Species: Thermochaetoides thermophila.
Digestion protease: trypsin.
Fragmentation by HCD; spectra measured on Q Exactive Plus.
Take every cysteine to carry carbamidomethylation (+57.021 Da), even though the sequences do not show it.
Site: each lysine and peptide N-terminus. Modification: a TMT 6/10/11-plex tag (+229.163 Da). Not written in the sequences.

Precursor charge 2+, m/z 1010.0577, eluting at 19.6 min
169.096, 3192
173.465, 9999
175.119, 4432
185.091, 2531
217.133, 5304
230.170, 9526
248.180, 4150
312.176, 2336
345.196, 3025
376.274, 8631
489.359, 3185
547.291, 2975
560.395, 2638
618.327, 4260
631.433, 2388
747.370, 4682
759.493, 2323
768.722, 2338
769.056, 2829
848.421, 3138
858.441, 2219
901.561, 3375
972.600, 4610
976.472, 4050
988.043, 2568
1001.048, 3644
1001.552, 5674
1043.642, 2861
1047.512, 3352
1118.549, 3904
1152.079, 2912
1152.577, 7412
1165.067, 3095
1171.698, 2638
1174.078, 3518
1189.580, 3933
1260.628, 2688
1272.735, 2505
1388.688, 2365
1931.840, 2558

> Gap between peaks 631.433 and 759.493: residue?
Between the peaks lies a gap of 128.060, matching glutamine (Q), for which the residue mass is 128.059.

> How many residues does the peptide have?
It contains 16 residues.

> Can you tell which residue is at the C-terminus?
The residue is lysine (K).

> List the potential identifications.
DTTAETQAAAAQAALK - firm, 99%

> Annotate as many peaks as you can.
230.170 -> intact tag, 345.196 -> b1, 376.274 -> y1, 489.359 -> y2, 547.291 -> b3, 560.395 -> y3, 618.327 -> b4, 631.433 -> y4, 747.370 -> b5, 759.493 -> y5, 848.421 -> b6, 901.561 -> y7, 972.600 -> y8, 976.472 -> b7, 1001.048 -> parent-H2O++, 1001.552 -> parent-NH3++, 1043.642 -> y9, 1047.512 -> b8, 1118.549 -> b9, 1171.698 -> y10, 1189.580 -> b10, 1260.628 -> b11, 1272.735 -> y11, 1388.688 -> b12

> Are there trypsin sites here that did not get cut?
Zero.

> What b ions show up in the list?
b1, b3, b4, b5, b6, b7, b8, b9, b10, b11 and b12.

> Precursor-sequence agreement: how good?
Error in ppm: -2.0 (calculated m/z 1010.0598).